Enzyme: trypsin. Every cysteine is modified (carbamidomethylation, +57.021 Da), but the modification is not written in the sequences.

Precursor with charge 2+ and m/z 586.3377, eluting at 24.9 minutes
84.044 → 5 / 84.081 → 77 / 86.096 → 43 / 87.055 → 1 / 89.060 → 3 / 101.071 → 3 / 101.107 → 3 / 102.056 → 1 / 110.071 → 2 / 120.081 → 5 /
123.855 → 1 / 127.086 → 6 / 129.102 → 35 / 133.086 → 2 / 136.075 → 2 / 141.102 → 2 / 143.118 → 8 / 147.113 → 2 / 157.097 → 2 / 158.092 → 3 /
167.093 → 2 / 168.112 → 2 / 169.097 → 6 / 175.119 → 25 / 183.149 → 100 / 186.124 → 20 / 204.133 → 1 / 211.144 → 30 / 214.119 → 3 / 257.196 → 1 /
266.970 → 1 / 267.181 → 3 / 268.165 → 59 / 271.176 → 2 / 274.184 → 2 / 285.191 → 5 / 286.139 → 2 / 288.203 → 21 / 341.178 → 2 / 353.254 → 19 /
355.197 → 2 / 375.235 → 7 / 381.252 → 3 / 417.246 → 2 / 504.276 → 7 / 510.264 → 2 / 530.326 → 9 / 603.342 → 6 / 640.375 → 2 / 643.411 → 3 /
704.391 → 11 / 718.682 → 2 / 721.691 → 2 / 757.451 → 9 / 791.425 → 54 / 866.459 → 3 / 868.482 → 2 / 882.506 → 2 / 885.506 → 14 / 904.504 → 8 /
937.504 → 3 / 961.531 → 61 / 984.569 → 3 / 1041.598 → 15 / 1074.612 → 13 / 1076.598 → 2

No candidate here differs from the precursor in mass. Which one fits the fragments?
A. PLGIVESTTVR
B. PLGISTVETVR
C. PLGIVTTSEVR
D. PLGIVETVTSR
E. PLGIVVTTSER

B, which is PLGISTVETVR. The b and y ions that match come to 10 for A, 13 for B, 9 for C, 8 for D and 8 for E.

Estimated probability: 99%
Ions assigned: y1 175.119; y2 274.184; y3 375.235; y4 504.276; y5 603.342; y6 704.391; y7 791.425; y8 904.504; y9 961.531; y10 1074.612; b2 211.144; b3 268.165; b4 381.252; y1-NH3 158.092; a2 183.149; a4 353.254; imm(E-H2O) 84.044; imm(L/I) 86.096; imm(E) 102.056